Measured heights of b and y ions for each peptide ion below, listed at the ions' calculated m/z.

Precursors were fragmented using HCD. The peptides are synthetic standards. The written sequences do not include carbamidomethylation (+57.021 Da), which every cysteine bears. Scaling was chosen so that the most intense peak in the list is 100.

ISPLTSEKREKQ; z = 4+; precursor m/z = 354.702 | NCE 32
147.076 <49.00> [y1]
201.123 <17.00> [b2]
275.171 <8.00> [y2]
298.176 <5.00> [b3]
344.709 <15.00> [y5^2]
381.212 <3.00> [b10^3]
404.214 <3.00> [y3]
405.895 <13.00> [y10^3]
409.230 <9.00> [y6^2]
452.746 <45.00> [y7^2]
503.270 <100.00> [y8^2]
559.812 <52.98> [y9^2]
560.315 <50.98> [y4]
608.338 <3.00> [y10^2]
688.410 <34.01> [y5]
817.453 <21.00> [y6]
904.485 <41.99> [y7]
1005.532 <18.99> [y8]
1118.616 <2.00> [y9]

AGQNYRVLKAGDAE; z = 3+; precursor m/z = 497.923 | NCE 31
129.066 <18.01> [b2]
148.060 <32.01> [y1]
219.098 <6.00> [y2]
257.124 <3.00> [b3]
462.183 <5.00> [y5]
479.769 <4.00> [y9^2]
515.793 <4.00> [b9^2]
561.301 <9.00> [y10^2]
590.278 <10.00> [y6]
618.323 <37.01> [y11^2]
637.336 <8.00> [b12^2]
672.855 <2.00> [b13^2]
682.352 <38.99> [y12^2]
703.362 <6.00> [y7]
710.863 <100.00> [y13^2]
802.430 <2.00> [y8]
902.484 <8.00> [b8]

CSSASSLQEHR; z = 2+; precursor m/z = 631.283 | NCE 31
175.119 <7.00> [y1]
248.070 <13.00> [b2]
312.178 <27.00> [y2]
335.102 <27.00> [b3]
406.139 <7.00> [b4]
441.220 <13.00> [y3]
551.268 <8.00> [y10^2]
569.279 <23.00> [y4]
682.363 <8.00> [y5]
769.395 <49.00> [y6]
856.427 <100.00> [y7]
927.464 <37.99> [y8]
1014.496 <64.99> [y9]

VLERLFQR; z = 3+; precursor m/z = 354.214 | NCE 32
175.119 <27.00> [y1]
213.160 <2.00> [b2]
303.178 <7.00> [y2]
360.219 <18.99> [y5^2]
424.741 <42.99> [y6^2]
450.246 <16.00> [y3]
481.283 <100.00> [y7^2]
563.330 <24.00> [y4]

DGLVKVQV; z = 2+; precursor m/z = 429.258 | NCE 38
118.086 <75.98> [y1]
173.056 <75.00> [b2]
246.145 <58.98> [y2]
286.140 <100.00> [b3]
343.234 <7.00> [y6^2]
345.213 <31.01> [y3]
385.208 <38.99> [b4]
473.308 <79.00> [y4]
572.377 <39.99> [y5]
612.372 <21.00> [b6]
740.430 <6.00> [b7]

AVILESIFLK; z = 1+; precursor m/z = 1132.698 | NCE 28
147.113 <5.44> [y1]
171.113 <5.44> [b2]
260.197 <5.44> [y2]
284.197 <45.65> [b3]
397.281 <35.86> [b4]
407.265 <64.11> [y3]
520.349 <36.96> [y4]
526.324 <46.73> [b5]
607.381 <69.58> [y5]
613.356 <100.00> [b6]
726.440 <47.83> [b7]
736.424 <40.21> [y6]
849.508 <31.52> [y7]
873.508 <61.96> [b8]
962.592 <21.74> [y8]
986.592 <19.57> [b9]

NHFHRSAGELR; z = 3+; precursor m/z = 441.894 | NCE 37
175.119 <48.00> [y1]
252.109 <34.01> [b2]
288.203 <77.98> [y2]
394.722 <12.00> [y7^2]
463.252 <58.01> [y8^2]
474.267 <13.00> [y4]
536.786 <100.00> [y9^2]
545.304 <13.00> [y5]
605.315 <5.00> [y10^2]
632.336 <45.00> [y6]

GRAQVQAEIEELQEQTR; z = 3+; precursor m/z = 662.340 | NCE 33
175.119 <16.00> [y1]
207.116 <1.00> [b4^2]
214.130 <2.00> [b2]
256.651 <3.00> [b5^2]
276.167 <14.00> [y2]
285.167 <1.00> [b3]
320.680 <7.00> [b6^2]
331.167 <2.00> [y5^2]
356.198 <11.00> [b7^2]
387.709 <2.00> [y6^2]
404.225 <23.00> [y3]
413.226 <14.00> [b4]
420.720 <13.00> [b8^2]
477.262 <5.00> [b9^2]
512.294 <20.00> [b5]
533.268 <47.00> [y4]
541.783 <4.00> [b10^2]
606.304 <3.00> [b11^2]
640.353 <31.01> [b6]
661.326 <70.02> [y5]
662.846 <2.00> [b12^2]
711.390 <26.00> [b7]
774.410 <49.00> [y6]
840.432 <100.00> [b8]
855.426 <1.00> [b15^2]
886.445 <7.00> [y15^2]
903.453 <48.00> [y7]
953.516 <18.99> [b9]
1032.496 <52.98> [y8]
1082.559 <15.00> [b10]
1145.580 <18.99> [y9]
1211.601 <22.00> [b11]
1274.622 <4.00> [y10]
1324.686 <3.00> [b12]
1345.659 <5.00> [y11]

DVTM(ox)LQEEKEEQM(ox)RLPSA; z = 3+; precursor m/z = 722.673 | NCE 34
177.087 <11.00> [y2]
215.103 <75.00> [b2]
274.140 <100.00> [y3]
316.150 <35.01> [b3]
387.224 <8.00> [y4]
463.186 <16.00> [b4]
543.325 <28.00> [y5]
576.270 <8.00> [b5]
602.803 <18.99> [y10^2]
667.324 <14.00> [y11^2]
690.360 <18.01> [y6]
731.846 <20.00> [y12^2]
795.875 <24.00> [y13^2]
818.419 <23.00> [y7]
852.417 <47.00> [y14^2]
925.935 <7.00> [y15^2]
947.461 <18.01> [y8]
976.459 <17.00> [y16^2]
1076.504 <23.00> [y9]
1204.599 <7.00> [y10]
1333.642 <4.00> [y11]

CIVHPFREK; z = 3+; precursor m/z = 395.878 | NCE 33
147.113 <7.00> [y1]
274.122 <14.00> [b2]
338.692 <30.00> [y5^2]
373.190 <4.00> [b3]
407.222 <21.00> [y6^2]
432.257 <6.00> [y3]
456.756 <3.00> [y7^2]
579.325 <27.00> [y4]
676.378 <100.00> [y5]
813.437 <5.00> [y6]